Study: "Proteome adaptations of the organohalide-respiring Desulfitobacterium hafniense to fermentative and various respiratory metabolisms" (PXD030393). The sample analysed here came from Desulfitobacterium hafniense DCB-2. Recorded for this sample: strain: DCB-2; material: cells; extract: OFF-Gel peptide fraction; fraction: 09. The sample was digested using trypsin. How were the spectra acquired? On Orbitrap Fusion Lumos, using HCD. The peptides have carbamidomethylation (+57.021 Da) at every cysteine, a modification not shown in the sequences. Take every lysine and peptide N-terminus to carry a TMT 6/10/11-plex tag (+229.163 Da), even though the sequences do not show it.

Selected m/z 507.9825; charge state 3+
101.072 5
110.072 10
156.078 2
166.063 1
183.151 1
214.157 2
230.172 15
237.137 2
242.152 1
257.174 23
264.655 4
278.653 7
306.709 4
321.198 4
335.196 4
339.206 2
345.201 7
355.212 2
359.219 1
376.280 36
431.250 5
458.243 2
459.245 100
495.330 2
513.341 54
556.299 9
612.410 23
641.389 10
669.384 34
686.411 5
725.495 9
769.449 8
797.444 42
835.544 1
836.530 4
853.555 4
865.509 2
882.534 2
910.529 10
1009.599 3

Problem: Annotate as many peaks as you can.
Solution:
y1	376.280
y2	513.341
y2²⁺	257.174
y3	612.410
y3²⁺	306.709
y4	725.495
y5	853.555
b1	345.201
b2	459.245
b3	556.299
b4	669.384
b5	797.444
b6	910.529
b7	1009.599
y2-H2O	495.330
y5-NH3	836.530
a2	431.250
a4	641.389
a5	769.449
a6	882.534
int(LQ-CO)	214.157
int(VH)	237.137
int(LQ)	242.152
int(PLQ)	339.206
immonium Q	101.072
immonium H	110.072
intact tag	230.172

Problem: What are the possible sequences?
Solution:
- DNPLQIVHK (firm)

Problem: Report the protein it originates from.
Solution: Beta-lactamase domain protein (Dhaf_1187, B8G130), residues 231 to 239.